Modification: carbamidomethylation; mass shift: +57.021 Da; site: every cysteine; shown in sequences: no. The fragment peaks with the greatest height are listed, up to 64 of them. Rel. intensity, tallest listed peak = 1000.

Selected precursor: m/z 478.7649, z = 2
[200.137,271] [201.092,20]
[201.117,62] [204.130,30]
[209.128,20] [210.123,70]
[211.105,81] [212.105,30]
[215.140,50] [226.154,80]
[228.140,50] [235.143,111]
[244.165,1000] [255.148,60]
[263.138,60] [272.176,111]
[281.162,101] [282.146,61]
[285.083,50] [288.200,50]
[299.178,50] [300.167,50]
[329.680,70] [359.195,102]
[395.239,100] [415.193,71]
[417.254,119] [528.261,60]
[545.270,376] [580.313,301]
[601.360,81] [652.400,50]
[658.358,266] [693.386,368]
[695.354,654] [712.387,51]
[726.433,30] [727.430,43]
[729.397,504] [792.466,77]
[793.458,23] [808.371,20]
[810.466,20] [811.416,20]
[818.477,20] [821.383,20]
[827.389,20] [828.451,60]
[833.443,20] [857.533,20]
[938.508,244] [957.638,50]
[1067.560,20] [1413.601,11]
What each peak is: {"244.165": "y2", "359.195": "y3", "545.270": "y4", "658.358": "y5", "329.680": "y5++", "729.397": "y6", "828.451": "y7", "226.154": "y2-H2O", "810.466": "y7-H2O", "210.123": "b2-H2O", "211.105": "b2-NH3", "281.162": "b3-H2O", "282.146": "b3-NH3", "580.313": "b5-H2O", "695.354": "b6-H2O", "200.137": "a2", "415.193": "int(LWD)"}
Likeliest peptide: QVALWDPK (confidence 99%)
Share of listed intensity explained: 64%
Bond coverage: 6 of 7
Stretches of unproven order: P7-K8

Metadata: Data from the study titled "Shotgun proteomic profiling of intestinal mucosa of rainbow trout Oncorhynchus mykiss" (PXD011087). In terms of species, the sample is from Oncorhynchus mykiss. The sample: material: posterior intestinal mucosa; treatment: Yersinia ruckeri biotype 2 (A7959-11) bath exposure; time: 3 days post exposure; extract: FASP tryptic digest. Proteolytic enzyme: trypsin. Source instrument: TripleTOF 5600.